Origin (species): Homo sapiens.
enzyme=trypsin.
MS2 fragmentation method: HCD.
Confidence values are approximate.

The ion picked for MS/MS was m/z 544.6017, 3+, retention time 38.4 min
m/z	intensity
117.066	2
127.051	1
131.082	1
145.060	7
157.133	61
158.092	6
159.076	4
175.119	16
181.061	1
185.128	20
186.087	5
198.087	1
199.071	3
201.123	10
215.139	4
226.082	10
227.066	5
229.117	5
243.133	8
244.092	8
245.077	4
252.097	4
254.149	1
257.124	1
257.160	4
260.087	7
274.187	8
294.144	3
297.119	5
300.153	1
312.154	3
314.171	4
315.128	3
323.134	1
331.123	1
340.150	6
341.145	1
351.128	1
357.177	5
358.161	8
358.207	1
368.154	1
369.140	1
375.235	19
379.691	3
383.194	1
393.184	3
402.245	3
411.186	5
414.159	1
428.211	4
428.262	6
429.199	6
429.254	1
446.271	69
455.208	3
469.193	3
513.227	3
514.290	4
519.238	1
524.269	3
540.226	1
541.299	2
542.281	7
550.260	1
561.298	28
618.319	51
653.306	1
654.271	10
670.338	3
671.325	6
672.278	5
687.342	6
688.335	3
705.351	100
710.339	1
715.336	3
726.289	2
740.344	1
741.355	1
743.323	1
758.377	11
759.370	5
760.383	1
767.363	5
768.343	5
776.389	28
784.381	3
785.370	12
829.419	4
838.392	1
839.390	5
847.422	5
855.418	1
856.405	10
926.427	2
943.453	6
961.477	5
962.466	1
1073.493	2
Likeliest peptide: ALQ[Deamidated]DLENAASGDATVR (0.99)
PTMs: deamidation on Q3
Bond coverage: 14 of 15
From protein: Regulation of nuclear pre-mRNA domain-containing protein 1B (RPRD1B, Q9NQG5)
Location: 183-198
Protein's organism: Homo sapiens
What each peak is: 175.119: y1; 274.187: y2; 375.235: y3; 446.271: y4; 561.298: y5; 618.319: y6; 705.351: y7; 776.389: y8; 847.422: y9; 961.477: y10; 185.128: b2; 314.171: b3; 429.199: b4; 542.281: b5; 671.325: b6; 785.370: b7; 856.405: b8; 158.092: y1-NH3; 257.160: y2-NH3; 358.207: y3-NH3; 428.262: y4-H2O; 687.342: y7-H2O; 758.377: y8-H2O; 379.691: y8-H2O++; 829.419: y9-H2O; 943.453: y10-H2O; 1073.493: y11-NH3; 715.336: y14-H2O++; 411.186: b4-H2O; 524.269: b5-H2O; 767.363: b7-H2O; 768.343: b7-NH3; 838.392: b8-H2O; 157.133: a2; 514.290: a5; 117.066: int(SG-CO); 127.051: int(SG-H2O); 131.082: int(AS-CO); 145.060: int(SG); 159.076: int(AS); 186.087: int(NA); 201.123: int(TV); 215.139: int(LQ[Deamidated]-CO); 226.082: int(EN-H2O); 229.117: int(DL); 243.133: int(LQ[Deamidated]); 244.092: int(EN); 245.077: int(Q[Deamidated]D); 257.124: int(NAA); 260.087: int(SGD); 297.119: int(ENA-H2O); 315.128: int(ENA); 331.123: int(ASGD); 357.177: int(LEN); 358.161: int(LQ[Deamidated]D); 428.211: int(LENA)